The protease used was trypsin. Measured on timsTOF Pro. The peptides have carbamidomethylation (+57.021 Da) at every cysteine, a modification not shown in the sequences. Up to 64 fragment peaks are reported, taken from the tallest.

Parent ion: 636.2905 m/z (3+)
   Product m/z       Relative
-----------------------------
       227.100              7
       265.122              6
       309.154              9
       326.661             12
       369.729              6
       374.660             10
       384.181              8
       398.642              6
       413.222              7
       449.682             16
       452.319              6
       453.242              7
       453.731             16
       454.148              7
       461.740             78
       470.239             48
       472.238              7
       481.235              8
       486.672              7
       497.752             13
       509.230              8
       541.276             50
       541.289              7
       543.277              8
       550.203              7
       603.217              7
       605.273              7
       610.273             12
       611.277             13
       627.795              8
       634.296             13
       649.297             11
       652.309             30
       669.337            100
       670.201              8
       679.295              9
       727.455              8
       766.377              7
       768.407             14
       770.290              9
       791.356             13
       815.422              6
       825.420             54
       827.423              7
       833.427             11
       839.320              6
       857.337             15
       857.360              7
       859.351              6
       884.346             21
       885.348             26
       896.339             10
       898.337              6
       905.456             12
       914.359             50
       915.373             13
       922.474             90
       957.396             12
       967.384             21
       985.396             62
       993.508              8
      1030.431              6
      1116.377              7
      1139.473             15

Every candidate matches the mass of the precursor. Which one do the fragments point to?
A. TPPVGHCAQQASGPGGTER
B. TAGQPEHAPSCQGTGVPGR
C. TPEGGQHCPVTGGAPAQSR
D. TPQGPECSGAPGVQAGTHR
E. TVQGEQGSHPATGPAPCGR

D; TPQGPECSGAPGVQAGTHR. Counting the matched b and y ions gives 0 for A, 0 for B, 1 for C, 17 for D and 0 for E.

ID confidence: very likely, 95%
Annotated peaks: y(3) = 413.222 | y(4) = 470.239 | y(5) = 541.289 | y(6) = 669.337 | y(7) = 768.407 | y(8) = 825.420 | y(9) = 922.474 | y(9)^2 = 461.740 | y(10) = 993.508 | y(13)^2 = 649.297 | b(4) = 384.181 | b(5) = 481.235 | b(6) = 610.273 | b(7) = 770.290 | b(8) = 857.337 | b(9) = 914.359 | b(10) = 985.396 | b(12) = 1139.473 | y(6)-NH3 = 652.309 | y(6)-NH3^2 = 326.661 | y(9)-NH3 = 905.456 | b(3)-H2O = 309.154 | b(8)-H2O = 839.320 | b(9)-H2O = 896.339 | b(10)-H2O = 967.384 | a(5) = 453.242 | a(10) = 957.396 | int PE = 227.100 | int PQGPE = 509.230